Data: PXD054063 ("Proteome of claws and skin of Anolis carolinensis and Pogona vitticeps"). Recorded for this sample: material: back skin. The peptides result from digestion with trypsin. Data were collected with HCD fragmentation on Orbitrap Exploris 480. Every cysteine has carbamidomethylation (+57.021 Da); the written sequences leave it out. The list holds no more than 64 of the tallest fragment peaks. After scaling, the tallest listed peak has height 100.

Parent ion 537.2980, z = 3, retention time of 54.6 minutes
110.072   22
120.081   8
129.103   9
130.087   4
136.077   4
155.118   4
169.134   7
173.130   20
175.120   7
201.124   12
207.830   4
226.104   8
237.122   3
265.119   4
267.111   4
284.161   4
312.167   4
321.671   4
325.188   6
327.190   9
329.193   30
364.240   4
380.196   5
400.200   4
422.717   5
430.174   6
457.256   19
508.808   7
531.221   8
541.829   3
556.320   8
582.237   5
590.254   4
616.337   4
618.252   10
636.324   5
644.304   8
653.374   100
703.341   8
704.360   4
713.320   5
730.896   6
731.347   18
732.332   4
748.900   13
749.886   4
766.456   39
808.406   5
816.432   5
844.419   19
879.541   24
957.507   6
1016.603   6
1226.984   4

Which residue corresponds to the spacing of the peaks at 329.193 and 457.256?
The gap is 128.063, which matches glutamine (Q), residue mass 128.059.

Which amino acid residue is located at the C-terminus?
R (arginine).

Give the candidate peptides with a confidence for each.
LSTYEHIIPVQPGR (high, 99%)

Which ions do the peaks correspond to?
Imm-H at 110.072, Imm-Y at 136.077, a2 at 173.130, y1 at 175.120, b2 at 201.124, TY-CO internal at 237.122, TY internal at 265.119, EH internal at 267.111, b3-H2O at 284.161, y3-NH3 at 312.167, PVQ internal at 325.188, y6++ at 327.190, y3 at 329.193, EHI internal at 380.196, b7++ at 422.717, YEH internal at 430.174, y4 at 457.256, y9++ at 508.808, TYEH internal at 531.221, y5 at 556.320, y6 at 653.374, a6 at 703.341, b6-H2O at 713.320, b6 at 731.347, y13++ at 748.900, y7 at 766.456, a7 at 816.432, b7 at 844.419, y8 at 879.541, b8 at 957.507, y9 at 1016.603

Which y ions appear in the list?
y1, y3, y4, y5, y6, y7, y8, y9 and y13.

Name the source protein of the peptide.
Inter-alpha-trypsin inhibitor heavy chain 2 (ITIH2, G1KD40, Anolis carolinensis), residues 103 to 116 (shared; other genes: 1).

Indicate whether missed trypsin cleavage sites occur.
It has none.